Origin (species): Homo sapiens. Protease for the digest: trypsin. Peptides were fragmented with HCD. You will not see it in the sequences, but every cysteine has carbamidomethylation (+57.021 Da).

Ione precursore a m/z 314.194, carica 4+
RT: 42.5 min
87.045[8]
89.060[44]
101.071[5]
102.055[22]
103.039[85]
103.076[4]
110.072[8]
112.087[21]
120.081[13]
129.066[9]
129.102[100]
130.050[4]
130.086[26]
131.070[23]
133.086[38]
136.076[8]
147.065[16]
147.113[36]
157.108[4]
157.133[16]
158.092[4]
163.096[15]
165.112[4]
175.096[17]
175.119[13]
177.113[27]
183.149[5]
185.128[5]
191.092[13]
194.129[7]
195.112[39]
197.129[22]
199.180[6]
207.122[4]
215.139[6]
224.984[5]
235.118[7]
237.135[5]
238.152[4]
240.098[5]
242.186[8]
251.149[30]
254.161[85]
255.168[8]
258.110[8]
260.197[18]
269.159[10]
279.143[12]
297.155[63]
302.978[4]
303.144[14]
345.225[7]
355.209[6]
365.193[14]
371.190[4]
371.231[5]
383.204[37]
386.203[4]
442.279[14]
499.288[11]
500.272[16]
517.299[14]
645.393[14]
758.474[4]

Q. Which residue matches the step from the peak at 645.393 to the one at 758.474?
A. The spacing of 113.081 matches leucine or isoleucine (L/I), whose residue mass is 113.084.

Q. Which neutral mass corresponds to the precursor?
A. 1252.747 Da, found by subtracting 1.00728 from the m/z and multiplying the difference by 4.

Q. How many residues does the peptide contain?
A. 10 amino acid residues.

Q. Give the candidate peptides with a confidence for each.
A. RPEILKQEIK [confident, 99%]

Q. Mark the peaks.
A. 129.102 y1-H2O; 254.161 b2; 383.204 b3; 147.113 y1; 130.086 y1-NH3; 102.055 immonium E; 112.087 immonium R-NH3; 260.197 y2; 500.272 y4-NH3; 365.193 b3-H2O; 645.393 y5; 517.299 y4; 499.288 y4-H2O; 242.186 y2-H2O; 355.209 a3; 237.135 b2-NH3; 371.231 y3-H2O; 101.071 immonium Q; 371.190 int(QEI); 386.203 int(KQE); 758.474 y6

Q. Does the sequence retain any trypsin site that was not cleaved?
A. The number of missed sites is 1: after K6.

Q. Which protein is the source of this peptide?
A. AP-2 complex subunit beta (AP2B1, P63010), residues 313 to 322.